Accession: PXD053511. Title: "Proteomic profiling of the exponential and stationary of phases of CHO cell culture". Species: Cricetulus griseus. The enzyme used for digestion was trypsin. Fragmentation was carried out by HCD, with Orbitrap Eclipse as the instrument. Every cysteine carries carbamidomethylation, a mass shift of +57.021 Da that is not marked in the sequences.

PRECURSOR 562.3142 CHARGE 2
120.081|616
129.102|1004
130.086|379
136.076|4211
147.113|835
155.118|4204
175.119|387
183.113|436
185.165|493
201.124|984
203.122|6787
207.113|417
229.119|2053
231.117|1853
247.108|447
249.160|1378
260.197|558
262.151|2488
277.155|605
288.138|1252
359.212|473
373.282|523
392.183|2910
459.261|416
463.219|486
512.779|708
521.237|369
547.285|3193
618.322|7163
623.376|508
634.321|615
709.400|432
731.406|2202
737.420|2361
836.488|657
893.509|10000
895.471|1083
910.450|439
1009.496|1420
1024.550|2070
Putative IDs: {"VMGVNSYILK": 0.99}
Molecular formula: C51H86N12O14S | Theoretical neutral mass: 1122.6107 Da | Error: +2.8 ppm | Intensity explained: 51%
Annotated peaks: 129.102 (y1-H2O), 130.086 (y1-NH3), 136.076 (imm. Y), 147.113 (y1), 203.122 (a2), 231.117 (b2), 249.160 (internal YI-CO), 260.197 (y2), 277.155 (internal YI), 288.138 (b3), 373.282 (y3), 512.779 (y9 2+), 623.376 (y5), 737.420 (y6), 836.488 (y7), 893.509 (y8), 1024.550 (y9)
Probably mixed in: IDYIAGLDSR, 2+, precursor 561.79. Ions: 175.119 (y1), 229.119 (b2), 262.151 (y2), 392.183 (b3), 547.285 (y5), 618.322 (y6), 731.406 (y7), 1009.496 (y9)